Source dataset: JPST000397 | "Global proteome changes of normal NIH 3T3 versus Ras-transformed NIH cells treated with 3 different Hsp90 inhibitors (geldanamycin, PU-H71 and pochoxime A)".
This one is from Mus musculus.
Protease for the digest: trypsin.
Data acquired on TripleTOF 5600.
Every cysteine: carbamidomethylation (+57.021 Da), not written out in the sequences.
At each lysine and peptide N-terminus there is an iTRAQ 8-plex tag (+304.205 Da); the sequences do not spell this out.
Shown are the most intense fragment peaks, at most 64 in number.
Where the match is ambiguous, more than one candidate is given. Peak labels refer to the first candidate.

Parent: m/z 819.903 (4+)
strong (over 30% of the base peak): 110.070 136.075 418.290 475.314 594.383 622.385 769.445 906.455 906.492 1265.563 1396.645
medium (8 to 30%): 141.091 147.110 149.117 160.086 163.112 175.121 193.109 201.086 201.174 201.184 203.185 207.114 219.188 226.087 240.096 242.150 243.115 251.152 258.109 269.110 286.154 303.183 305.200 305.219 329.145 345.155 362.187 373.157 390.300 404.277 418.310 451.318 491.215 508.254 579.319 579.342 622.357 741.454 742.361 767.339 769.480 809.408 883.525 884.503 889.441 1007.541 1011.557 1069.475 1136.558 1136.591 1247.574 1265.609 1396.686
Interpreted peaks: {"b3": 622.39, "b2": 475.31, "b1": 418.29, "y11": 1396.65, "a3": 594.38, "y7": 906.46, "Imm-Y": 136.08, "Imm-H": 110.07, "b4": 769.45, "y9": 1136.56, "internal AEQ": 329.15, "y1": 175.12, "y4": 579.32, "b6": 1011.56, "y6": 809.41, "a1": 390.30, "y7-NH3": 889.44, "y10-H2O": 1247.57, "internal AE": 201.09, "y2-NH3": 286.15, "a4": 741.45, "y10": 1265.61, "internal QL": 242.15, "y17²⁺": 1069.48, "y12²⁺": 767.34, "y2": 303.18}
Best hit: IGFFNQQYAEQLHMEETPTEYLQR
Assignment confidence: near certain, 99%
Mods: only the fixed ones; Monoisotopic mass: 3275.5864 Da; Bonds covered: 15 of 23; Protein match: ATP-binding cassette sub-family F member 1 (Abcf1, Q6P542); Position in protein: 682-705; Species: Mus musculus; Order not fixed by the main ion series: N5-Q6, Y8-L12, E16-T17, T19-E20, Y21-L22